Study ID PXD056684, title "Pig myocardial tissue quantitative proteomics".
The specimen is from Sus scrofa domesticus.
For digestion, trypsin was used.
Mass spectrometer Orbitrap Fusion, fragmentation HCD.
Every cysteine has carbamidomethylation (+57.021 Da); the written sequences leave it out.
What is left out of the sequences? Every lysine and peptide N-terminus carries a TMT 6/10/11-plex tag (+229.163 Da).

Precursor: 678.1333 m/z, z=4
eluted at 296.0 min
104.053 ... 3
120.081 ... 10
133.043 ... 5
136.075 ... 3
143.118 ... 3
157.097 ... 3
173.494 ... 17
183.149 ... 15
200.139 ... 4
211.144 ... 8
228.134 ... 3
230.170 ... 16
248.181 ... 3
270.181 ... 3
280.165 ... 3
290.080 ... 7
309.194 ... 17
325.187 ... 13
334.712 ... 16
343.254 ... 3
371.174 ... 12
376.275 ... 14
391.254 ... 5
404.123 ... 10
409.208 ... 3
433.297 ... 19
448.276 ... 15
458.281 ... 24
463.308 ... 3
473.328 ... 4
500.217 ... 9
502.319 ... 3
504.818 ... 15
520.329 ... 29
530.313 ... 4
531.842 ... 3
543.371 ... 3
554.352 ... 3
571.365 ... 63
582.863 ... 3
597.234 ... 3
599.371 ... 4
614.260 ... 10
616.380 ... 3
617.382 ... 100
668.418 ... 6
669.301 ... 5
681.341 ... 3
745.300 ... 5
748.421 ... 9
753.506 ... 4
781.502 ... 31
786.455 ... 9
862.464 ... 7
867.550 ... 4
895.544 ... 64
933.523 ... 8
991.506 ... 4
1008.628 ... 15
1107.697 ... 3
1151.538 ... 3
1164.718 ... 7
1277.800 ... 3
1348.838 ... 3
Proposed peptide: LDLPINLVGLAPLCENMPSGK
Estimated confidence: 0.99
Close rivals: -
Monoisotopic mass: 2708.5011 Da; Intensity explained: 80%; Cleavages seen: 19 of 20; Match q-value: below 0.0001
Matched peaks: {"immonium M": 104.053, "immonium C(cam)": 133.043, "internal-VG": 157.097, "internal-LP-CO": 183.149, "internal-IN-CO": 200.139, "internal-LP": 211.144, "internal-IN": 228.134, "intact tag": 230.170, "internal-LVG": 270.181, "internal-CE": 290.080, "y4++": 309.194, "internal-PIN": 325.187, "b1+": 343.254, "internal-PLC": 371.174, "y1+": 376.275, "internal-CEN": 404.123, "y2+": 433.297, "b2+": 458.281, "internal-PLCE": 500.217, "y3-H2O+": 502.319, "y3+": 520.329, "a3+": 543.371, "b3+": 571.365, "y4-H2O+": 599.371, "internal-PLCEN": 614.260, "y4+": 617.382, "b4+": 668.418, "y10++": 681.341, "internal-PLCENM": 745.300, "y5+": 748.421, "a5+": 753.506, "b5+": 781.502, "y6+": 862.464, "a6+": 867.550, "b6+": 895.544, "y7+": 991.506, "b7+": 1008.628, "b8+": 1107.697, "y8+": 1151.538, "b9+": 1164.718, "b10+": 1277.800, "b11+": 1348.838}